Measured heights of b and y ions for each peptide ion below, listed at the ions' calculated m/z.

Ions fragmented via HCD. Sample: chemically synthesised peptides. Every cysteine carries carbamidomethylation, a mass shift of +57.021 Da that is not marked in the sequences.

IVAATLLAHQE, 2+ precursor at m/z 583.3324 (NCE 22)
148.060 = 20 <y1>
213.160 = 999 <b2>
276.119 = 60 <y2>
284.197 = 330 <b3>
355.234 = 170 <b4>
406.219 = 20 <y7^2+>
413.178 = 160 <y3>
456.282 = 100 <b5>
477.256 = 60 <y9^2+>
484.215 = 250 <y4>
509.806 = 20 <b10^2+>
526.790 = 30 <y10^2+>
569.366 = 120 <b6>
597.299 = 260 <y5>
682.450 = 60 <b7>
710.383 = 160 <y6>
753.487 = 20 <b8>
811.431 = 250 <y7>
882.468 = 180 <y8>
890.546 = 30 <b9>
953.505 = 879 <y9>
1052.573 = 50 <y10>

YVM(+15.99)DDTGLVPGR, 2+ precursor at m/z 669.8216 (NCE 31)
175.119 = 110 <y1>
232.140 = 50 <y2>
263.139 = 200 <b2>
329.193 = 999 <y3>
410.174 = 80 <b3>
428.262 = 190 <y4>
525.201 = 40 <b4>
538.756 = 50 <y10^2+>
588.290 = 50 <y11^2+>
598.367 = 190 <y6>
699.415 = 240 <y7>
814.442 = 160 <y8>
911.382 = 40 <b8>
929.469 = 310 <y9>
1010.450 = 40 <b9>
1076.504 = 340 <y10>

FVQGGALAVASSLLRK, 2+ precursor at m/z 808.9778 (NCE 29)
147.113 = 220 <y1>
247.144 = 220 <b2>
303.214 = 90 <y2>
375.203 = 110 <b3>
432.224 = 90 <b4>
560.283 = 150 <b6>
673.367 = 160 <b7>
685.909 = 999 <y14^2+>
703.446 = 180 <y6>
735.444 = 140 <y15^2+>
744.404 = 160 <b8>
774.483 = 410 <y7>
873.552 = 320 <y8>
944.589 = 609 <y9>
1057.673 = 430 <y10>
1128.710 = 130 <y11>
1185.731 = 130 <y12>
1242.753 = 729 <y13>
1370.811 = 220 <y14>